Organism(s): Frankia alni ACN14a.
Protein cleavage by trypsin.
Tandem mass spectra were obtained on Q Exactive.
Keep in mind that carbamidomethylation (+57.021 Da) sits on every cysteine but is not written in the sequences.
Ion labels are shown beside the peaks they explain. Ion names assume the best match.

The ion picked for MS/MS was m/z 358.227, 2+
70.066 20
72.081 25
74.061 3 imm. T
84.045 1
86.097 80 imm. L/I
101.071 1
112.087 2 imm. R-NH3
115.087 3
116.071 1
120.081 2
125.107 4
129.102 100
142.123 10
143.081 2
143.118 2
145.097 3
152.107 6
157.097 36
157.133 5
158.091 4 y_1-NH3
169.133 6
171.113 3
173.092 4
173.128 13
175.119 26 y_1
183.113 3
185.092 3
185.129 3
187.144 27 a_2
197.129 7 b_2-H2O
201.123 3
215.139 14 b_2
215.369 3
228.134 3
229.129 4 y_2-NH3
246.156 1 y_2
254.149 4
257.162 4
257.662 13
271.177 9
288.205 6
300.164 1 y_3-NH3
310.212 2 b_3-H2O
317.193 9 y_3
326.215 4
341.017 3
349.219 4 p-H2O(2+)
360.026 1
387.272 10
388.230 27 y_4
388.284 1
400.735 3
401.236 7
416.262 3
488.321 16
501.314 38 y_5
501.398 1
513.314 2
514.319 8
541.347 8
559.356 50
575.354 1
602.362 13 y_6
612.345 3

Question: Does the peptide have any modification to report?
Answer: No.

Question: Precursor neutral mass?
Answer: Mass (neutral) 714.439 Da, computed as (m/z − 1.00728) × 2.

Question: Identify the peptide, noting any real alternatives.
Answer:
#1 LTLAAAR (0.99)

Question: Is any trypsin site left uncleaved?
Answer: None were missed.

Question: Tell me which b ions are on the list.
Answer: b2.